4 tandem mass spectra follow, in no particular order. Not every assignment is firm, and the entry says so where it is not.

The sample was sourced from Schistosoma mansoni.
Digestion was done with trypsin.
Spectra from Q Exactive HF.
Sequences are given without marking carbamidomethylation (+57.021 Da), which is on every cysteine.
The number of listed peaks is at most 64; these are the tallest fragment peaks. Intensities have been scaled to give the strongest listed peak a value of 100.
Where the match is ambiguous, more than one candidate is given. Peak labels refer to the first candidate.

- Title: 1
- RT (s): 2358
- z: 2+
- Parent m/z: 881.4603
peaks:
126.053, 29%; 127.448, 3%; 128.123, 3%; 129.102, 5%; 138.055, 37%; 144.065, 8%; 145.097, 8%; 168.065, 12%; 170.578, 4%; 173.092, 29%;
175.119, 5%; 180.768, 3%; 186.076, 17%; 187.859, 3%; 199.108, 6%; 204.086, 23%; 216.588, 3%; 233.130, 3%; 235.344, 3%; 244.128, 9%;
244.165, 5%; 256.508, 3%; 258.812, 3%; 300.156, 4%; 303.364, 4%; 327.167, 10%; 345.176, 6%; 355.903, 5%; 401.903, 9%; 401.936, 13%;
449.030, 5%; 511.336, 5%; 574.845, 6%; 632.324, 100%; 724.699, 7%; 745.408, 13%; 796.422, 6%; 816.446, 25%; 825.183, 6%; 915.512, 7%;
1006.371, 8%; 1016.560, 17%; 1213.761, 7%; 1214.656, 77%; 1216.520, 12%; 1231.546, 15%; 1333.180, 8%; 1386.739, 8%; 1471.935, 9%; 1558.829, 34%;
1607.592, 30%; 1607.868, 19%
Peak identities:
632.324 → y6
745.408 → y7 +I
816.446 → y8 +A
915.512 → y9 +V
1016.560 → y10 +T
1214.656 → y12 +PT
1386.739 → y14 +AT
173.092 → b2 +TA
244.128 → b3 +A
345.176 → b4 +T
129.102 → y1-H2O
327.167 → b4-H2O
796.422 → b9-H2O
145.097 → a2
138.055 → HexNAc fragment oxonium
144.065 → HexNAc fragment oxonium
168.065 → HexNAc-2H2O oxonium
186.076 → HexNAc-H2O oxonium
204.086 → HexNAc oxonium
1558.829 → Y0
199.108 → internal TP
300.156 → internal TPT
Match: TAATPTTVAIPTAESK plus O-linked sugar of composition HexNAc1 (+203.079 Da), site not determined
Conf.: very likely

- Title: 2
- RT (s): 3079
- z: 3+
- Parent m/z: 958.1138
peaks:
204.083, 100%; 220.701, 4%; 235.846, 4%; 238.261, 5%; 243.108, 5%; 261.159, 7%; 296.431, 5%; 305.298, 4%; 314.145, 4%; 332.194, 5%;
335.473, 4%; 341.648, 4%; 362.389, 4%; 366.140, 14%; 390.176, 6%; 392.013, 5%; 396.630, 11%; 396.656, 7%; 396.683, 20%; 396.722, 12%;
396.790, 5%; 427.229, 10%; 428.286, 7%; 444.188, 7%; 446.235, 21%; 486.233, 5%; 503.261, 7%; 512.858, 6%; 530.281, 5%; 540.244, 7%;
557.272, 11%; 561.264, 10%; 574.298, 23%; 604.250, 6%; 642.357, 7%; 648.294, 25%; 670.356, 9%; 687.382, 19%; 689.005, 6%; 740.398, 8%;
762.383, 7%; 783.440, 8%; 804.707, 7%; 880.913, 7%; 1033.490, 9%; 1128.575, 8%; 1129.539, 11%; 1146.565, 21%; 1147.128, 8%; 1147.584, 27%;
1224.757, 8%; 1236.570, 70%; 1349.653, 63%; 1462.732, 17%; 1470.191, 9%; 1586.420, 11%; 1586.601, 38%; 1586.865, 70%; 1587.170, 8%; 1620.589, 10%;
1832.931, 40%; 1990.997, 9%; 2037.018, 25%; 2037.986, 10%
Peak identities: none made
Match: unknown

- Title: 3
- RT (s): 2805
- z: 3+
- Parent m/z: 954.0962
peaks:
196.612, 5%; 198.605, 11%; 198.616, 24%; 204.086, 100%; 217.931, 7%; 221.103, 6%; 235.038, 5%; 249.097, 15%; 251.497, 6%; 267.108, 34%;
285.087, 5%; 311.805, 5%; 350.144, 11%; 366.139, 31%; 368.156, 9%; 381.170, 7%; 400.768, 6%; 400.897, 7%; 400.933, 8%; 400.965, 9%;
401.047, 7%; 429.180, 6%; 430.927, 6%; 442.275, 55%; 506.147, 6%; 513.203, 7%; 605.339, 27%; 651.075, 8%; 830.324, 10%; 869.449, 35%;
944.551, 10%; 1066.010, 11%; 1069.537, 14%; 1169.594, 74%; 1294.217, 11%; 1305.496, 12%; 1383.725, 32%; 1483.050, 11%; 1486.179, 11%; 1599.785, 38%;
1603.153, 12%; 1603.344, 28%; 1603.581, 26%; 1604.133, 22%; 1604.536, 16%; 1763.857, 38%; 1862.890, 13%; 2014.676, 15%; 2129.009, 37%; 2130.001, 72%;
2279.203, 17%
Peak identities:
442.275 → y4
605.339 → y5 +Y
869.449 → y7 +TY
1169.594 → y10 +TAQ
1383.725 → y12 +TI
1599.785 → y14 +TD
267.108 → b2 +EH
368.156 → b3 +T
249.097 → b2-H2O
350.144 → b3-H2O
513.203 → b4-H2O
830.324 → b7-H2O
204.086 → HexNAc oxonium
366.139 → HexHexNAc oxonium
2130.001 → Y0
Match: EHTYTDTITAQTYYPLGR with O-linked sugar of composition HexNAc2Hex2 (+730.264 Da) (unlocalised)
Conf.: very likely

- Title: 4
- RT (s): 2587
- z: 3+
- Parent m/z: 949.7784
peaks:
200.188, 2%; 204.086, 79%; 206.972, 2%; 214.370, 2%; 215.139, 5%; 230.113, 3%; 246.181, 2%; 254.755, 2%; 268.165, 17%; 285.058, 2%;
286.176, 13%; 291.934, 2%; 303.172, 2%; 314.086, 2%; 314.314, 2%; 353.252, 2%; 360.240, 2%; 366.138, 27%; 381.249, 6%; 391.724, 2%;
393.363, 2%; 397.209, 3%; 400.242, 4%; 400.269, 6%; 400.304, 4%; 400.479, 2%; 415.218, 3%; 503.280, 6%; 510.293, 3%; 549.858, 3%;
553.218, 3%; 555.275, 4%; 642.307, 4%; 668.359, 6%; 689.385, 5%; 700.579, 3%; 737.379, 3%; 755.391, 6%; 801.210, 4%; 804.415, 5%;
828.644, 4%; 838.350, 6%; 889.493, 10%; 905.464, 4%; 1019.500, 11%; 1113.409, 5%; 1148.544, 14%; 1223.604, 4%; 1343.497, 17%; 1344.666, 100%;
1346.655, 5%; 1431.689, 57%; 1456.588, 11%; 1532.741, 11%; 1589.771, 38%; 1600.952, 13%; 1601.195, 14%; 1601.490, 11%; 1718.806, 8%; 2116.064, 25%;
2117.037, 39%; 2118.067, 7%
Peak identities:
246.181 → y2 +VK
503.280 → y4 +QE
689.385 → y6 +SV
804.415 → y7 +D
905.464 → y8 +T
1019.500 → y9 +N
1148.544 → y10 +E
1344.666 → y12 +PV
1431.689 → y13 +S
1532.741 → y14 +T
1589.771 → y15 +G
1718.806 → y16 +E
286.176 → b3 +ALT
268.165 → b3-H2O
381.249 → b4-H2O
510.293 → b5-H2O
668.359 → b7-H2O
755.391 → b8-H2O
204.086 → HexNAc oxonium
366.138 → HexHexNAc oxonium
2117.037 → Y0
215.139 → internal LT
Match: ALTIEGTSPVENTDSVQEVK with O-linked sugar of composition HexNAc2Hex2 (+730.264 Da) (unlocalised)
Conf.: very likely